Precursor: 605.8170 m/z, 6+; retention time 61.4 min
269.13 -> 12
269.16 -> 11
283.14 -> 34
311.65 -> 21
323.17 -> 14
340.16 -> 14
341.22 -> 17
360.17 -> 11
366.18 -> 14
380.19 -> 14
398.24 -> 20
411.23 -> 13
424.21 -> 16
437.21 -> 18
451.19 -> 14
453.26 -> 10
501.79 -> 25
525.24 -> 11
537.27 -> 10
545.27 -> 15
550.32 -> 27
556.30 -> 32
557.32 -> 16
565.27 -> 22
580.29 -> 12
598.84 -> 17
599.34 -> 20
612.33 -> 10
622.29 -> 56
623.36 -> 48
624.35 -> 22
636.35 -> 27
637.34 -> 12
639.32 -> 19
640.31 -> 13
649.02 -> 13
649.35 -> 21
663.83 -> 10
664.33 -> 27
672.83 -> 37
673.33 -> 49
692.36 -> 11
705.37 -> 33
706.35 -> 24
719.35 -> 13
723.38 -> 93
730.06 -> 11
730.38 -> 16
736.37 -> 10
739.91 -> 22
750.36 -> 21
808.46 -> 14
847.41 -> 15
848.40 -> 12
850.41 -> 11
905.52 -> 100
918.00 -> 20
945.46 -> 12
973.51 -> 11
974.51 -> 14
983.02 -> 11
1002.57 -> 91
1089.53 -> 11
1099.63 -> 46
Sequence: KPQGPQSPPGN(deam)AQGPPQQGGNKPQGPPPPGKPQGPPK (0.45); KPQGPQSPPGNAQGPPQQGGNKPQGPPPPGKPQGPPK as its M+1 isotope (0.30); KPQGPQSPPGNAQGPPQQ(deam)GGNKPQGPPPPGKPQGPPK (0.05)
Observed mass: 3628.858 Da
Explained peaks (first sequence):
269.13 -> 12 <unassigned>
269.16 -> 11 <unassigned>
283.14 -> 34 <int(PQG)>
311.65 -> 21 <unassigned>
323.17 -> 14 <int(PPQ)>
340.16 -> 14 <unassigned>
341.22 -> 17 <y3>
360.17 -> 11 <unassigned>
366.18 -> 14 <unassigned>
380.19 -> 14 <int(PQGP)>
398.24 -> 20 <y4>
411.23 -> 13 <b4>
424.21 -> 16 <unassigned>
437.21 -> 18 <unassigned>
451.19 -> 14 <unassigned>
453.26 -> 10 <y9^2+>
501.79 -> 25 <y10^2+>
525.24 -> 11 <unassigned>
537.27 -> 10 <unassigned>
545.27 -> 15 <b11^2+>
550.32 -> 27 <y11^2+>
556.30 -> 32 <unassigned>
557.32 -> 16 <unassigned>
565.27 -> 22 <int(PPQQGG)>
580.29 -> 12 <unassigned>
598.84 -> 17 <y12^2+>
599.34 -> 20 <y12^2+ 13C>
612.33 -> 10 <y19^3+>
622.29 -> 56 <unassigned>
623.36 -> 48 <unassigned>
624.35 -> 22 <unassigned>
636.35 -> 27 <b6>
637.34 -> 12 <unassigned>
639.32 -> 19 <unassigned>
640.31 -> 13 <unassigned>
649.02 -> 13 <unassigned>
649.35 -> 21 <unassigned>
663.83 -> 10 <unassigned>
664.33 -> 27 <b14-H2O^2+>
672.83 -> 37 <unassigned>
673.33 -> 49 <b14^2+>
692.36 -> 11 <unassigned>
705.37 -> 33 <b7-H2O>
706.35 -> 24 <b7-NH3>
719.35 -> 13 <unassigned>
723.38 -> 93 <b7>
730.06 -> 11 <y22^3+>
730.38 -> 16 <unassigned>
736.37 -> 10 <unassigned>
739.91 -> 22 <y15^2+>
750.36 -> 21 <unassigned>
808.46 -> 14 <y8>
847.41 -> 15 <unassigned>
848.40 -> 12 <unassigned>
850.41 -> 11 <unassigned>
905.52 -> 100 <y9>
918.00 -> 20 <y19^2+>
945.46 -> 12 <unassigned>
973.51 -> 11 <y20-NH3^2+>
974.51 -> 14 <b10>
983.02 -> 11 <unassigned>
1002.57 -> 91 <y10>
1089.53 -> 11 <b11>
1099.63 -> 46 <y11>

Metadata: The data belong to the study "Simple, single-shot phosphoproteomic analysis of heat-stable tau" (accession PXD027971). Species in the dataset: Macaca mulatta and Rattus norvegicus. Sample conditions: material: dorsolateral prefrontal cortex; time: 19.5 years of age; age group: aged, low tau phosphorylation; extract: heat-stable fraction, TiO2 phosphopeptide enrichment. The proteins had been digested by trypsin. Measurements were performed with Q Exactive as the instrument.